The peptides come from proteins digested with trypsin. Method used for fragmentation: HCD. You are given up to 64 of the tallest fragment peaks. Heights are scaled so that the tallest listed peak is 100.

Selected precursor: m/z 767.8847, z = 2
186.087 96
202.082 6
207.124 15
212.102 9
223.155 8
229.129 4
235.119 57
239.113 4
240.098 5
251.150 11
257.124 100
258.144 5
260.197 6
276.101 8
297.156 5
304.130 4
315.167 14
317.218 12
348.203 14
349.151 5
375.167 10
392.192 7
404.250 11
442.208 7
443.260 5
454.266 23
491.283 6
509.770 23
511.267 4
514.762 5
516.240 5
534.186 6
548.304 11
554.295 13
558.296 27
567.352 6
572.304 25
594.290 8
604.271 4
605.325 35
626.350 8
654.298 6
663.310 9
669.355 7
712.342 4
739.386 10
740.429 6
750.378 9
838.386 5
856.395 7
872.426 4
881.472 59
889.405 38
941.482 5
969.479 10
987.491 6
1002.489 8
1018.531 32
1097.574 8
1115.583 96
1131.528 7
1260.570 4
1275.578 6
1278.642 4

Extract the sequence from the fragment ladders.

The neutral mass is 1533.755 Da for the 2+ precursor at m/z 767.8847.

From the C-terminus, the y series, with water plus one proton (19.018) as its origin:
y2 260.197: +241.179 = a gap that fits K + L/I (order open)
y3 317.218: +57.021 = G
y4 404.250: +87.032 = S
y5 491.283: +87.033 = S
y6 548.304: +57.021 = G
y7 605.325: +57.021 = G
y9 881.472: +276.147 = a gap that fits L/I + Y (order open)
y10 1018.531: +137.059 = H
y11 1115.583: +97.052 = P
y12 1278.642: +163.059 = Y
The gap from the last y ion to the whole peptide (MH+) is 256.12, which corresponds to perhaps Q + Q

The b ions, taken from the N-terminus, build up from a proton (1.007):
b2 186.087: +185.080 = a gap that fits A + N, or G + Q (order open)
b3 257.124: +71.037 = A
b? 654.298: +397.174 = an unresolved gap
b? 1131.528: +477.230 = an unresolved gap
b? 1275.578: +144.050 = a gap that fits G + S (order open)
Gap between the last b ion and the whole peptide (MH+, less water): 241.17 = a gap that fits K + L/I (order open)

The steps fix [185.080]AYPH[276.147]GGSSG[241.179], where a mass stands for residues that they leave open.

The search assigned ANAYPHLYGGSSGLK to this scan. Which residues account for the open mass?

185.080: AN, 185.080 by calculation
276.147: LY, 276.147 by calculation
241.179: LK, 241.179 by calculation
Total: 1533.758 Da calculated, 1533.755 Da from the precursor.

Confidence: 99%
Ion assignments: 257.124: b3; 186.087: b2; 1115.583: y11; 881.472: y9; 235.119: internal-PH; 605.325: y7; 1018.531: y10; 558.296: y11++; 509.770: y10++; 207.124: internal-PH-CO; 348.203: internal-PHL; 317.218: y3; 404.250: y4; 251.150: internal-HL; 548.304: y6; 750.378: y8-H2O; 1097.574: y11-H2O; 223.155: internal-HL-CO; 1131.528: b11; 202.082: internal-GGS; 491.283: y5; 654.298: b6; 260.197: y2; 1275.578: b13; 240.098: b3-NH3; 258.144: internal-SGL; 349.151: internal-NAY; 511.267: internal-YPHL; 239.113: b3-H2O; 229.129: a3; 1278.642: y12